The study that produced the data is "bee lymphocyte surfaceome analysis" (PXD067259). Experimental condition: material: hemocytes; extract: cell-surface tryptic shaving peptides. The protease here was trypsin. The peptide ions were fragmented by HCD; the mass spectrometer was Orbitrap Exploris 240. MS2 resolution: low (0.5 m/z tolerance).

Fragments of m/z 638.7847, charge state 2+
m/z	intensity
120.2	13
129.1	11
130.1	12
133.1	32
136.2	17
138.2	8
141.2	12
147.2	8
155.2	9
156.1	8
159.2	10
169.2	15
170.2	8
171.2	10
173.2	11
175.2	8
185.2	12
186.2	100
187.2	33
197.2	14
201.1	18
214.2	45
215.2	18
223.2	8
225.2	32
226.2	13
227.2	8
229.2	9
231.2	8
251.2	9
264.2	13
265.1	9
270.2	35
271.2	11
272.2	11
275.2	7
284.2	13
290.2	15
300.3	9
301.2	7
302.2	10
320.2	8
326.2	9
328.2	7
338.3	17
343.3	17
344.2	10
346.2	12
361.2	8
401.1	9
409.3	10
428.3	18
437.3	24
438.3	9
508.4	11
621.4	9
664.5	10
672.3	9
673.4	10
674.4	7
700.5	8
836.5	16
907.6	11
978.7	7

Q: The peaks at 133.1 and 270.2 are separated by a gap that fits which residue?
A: Observed difference: 137.1. Matching residue: histidine (H). Residue mass: 137.1.

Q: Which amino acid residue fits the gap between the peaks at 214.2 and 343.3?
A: The distance between the peaks is 129.1, which fits the residue mass of glutamate (E), 129.0.

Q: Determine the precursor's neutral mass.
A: It is 1275.555 Da, since (m/z − 1.00728) × 2 gives that value.

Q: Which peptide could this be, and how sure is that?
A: NVEYVAEAMHN (high)

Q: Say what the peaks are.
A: 133.1 = y1; 136.2 = immonium Y; 186.2 = a2; 197.2 = b2-NH3; 214.2 = b2; 270.2 = y2; 326.2 = b3-NH3; 343.3 = b3; 401.1 = y3; 672.3 = y6

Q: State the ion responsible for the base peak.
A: m/z 186.2 = a2; the first 2 residues (NV), charge 1+, minus CO.

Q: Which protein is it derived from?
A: Aspartate aminotransferase (412675, A0A7M7R6C8), residues 416 to 426.